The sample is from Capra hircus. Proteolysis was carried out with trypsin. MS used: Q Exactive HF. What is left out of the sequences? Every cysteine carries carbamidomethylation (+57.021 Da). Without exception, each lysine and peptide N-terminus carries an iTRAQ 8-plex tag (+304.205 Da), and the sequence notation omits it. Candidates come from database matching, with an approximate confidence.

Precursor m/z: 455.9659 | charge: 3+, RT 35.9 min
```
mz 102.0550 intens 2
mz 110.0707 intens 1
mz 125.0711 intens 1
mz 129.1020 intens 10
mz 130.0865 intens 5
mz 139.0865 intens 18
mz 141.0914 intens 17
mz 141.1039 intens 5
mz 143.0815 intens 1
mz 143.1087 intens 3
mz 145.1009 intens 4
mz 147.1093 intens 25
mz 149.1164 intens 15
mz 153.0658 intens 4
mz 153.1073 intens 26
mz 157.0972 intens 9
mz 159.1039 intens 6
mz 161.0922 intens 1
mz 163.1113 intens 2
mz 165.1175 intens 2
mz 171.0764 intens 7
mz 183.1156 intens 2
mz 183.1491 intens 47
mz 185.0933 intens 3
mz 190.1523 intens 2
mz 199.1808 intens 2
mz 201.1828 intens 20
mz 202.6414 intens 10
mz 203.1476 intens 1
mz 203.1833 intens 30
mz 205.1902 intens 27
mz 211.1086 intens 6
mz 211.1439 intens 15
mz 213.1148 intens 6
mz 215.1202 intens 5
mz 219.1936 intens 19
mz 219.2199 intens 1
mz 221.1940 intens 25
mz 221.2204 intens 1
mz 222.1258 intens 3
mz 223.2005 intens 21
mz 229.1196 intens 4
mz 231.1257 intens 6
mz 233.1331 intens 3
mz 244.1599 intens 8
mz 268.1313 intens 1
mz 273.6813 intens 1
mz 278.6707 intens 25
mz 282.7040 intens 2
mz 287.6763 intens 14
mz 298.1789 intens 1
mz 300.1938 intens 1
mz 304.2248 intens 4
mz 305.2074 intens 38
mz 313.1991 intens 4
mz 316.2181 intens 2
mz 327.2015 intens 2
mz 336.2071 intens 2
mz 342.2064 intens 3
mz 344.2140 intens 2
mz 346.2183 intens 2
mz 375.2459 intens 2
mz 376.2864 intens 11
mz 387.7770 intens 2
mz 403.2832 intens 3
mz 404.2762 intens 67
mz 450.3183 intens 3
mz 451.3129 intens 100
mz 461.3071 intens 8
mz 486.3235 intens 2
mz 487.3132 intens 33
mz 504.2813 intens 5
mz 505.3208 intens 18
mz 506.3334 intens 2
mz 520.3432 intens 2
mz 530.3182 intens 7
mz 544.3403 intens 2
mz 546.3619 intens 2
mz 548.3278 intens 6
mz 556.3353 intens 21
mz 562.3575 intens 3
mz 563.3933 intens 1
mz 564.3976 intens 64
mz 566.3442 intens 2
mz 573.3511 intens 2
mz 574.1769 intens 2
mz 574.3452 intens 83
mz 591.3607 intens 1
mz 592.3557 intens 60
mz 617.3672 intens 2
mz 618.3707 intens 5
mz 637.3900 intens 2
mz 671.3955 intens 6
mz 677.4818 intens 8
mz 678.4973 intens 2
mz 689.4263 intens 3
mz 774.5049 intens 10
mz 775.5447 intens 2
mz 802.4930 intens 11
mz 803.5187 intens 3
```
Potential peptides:
#1 VTSPIIK, 0.65
#2 VTSPLLK, 0.35
These differ only by I and L, which have the same mass.
Annotation for the leading candidate: [(451.3129, "y1"), (574.3452, "b3-H2O"), (404.2762, "b1"), (564.3976, "y2"), (592.3557, "b3"), (183.1491, "internal PI-CO"), (487.3132, "b2-H2O"), (505.3208, "b2"), (211.1439, "internal PI"), (376.2864, "a1"), (802.4930, "b5"), (677.4818, "y3"), (671.3955, "b4-H2O"), (689.4263, "b4"), (282.7040, "y2²⁺"), (387.7770, "y4²⁺")]